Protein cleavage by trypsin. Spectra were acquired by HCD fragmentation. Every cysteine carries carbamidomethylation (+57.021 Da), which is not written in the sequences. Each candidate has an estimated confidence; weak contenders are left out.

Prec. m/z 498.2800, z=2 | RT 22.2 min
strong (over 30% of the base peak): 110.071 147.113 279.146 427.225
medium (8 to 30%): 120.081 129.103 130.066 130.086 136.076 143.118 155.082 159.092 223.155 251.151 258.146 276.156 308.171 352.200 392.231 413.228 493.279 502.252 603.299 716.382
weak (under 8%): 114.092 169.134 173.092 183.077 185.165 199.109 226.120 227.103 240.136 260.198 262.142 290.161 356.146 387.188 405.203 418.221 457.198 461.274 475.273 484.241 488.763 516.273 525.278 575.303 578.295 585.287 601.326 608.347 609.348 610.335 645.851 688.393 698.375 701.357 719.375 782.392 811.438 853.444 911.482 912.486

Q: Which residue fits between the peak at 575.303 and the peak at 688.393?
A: The observed gap, 113.090, agrees with the residue mass of leucine or isoleucine (L/I), 113.084.

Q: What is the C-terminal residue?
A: The residue is lysine (K).

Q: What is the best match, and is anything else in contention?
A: GIHIEAIDK
Confidence: 99%
Also possible: -

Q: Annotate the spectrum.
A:
imm H: 110.071
y_1-18: 129.103
y_1-17: 130.086
a_2: 143.118
y_1: 147.113
y_2: 262.142
y_5-18^2+: 279.146
b_3-18: 290.161
b_3: 308.171
y_7^2+: 413.228
int. IHIE: 493.279
y_5: 575.303
y_6: 688.393

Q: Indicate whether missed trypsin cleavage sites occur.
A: No.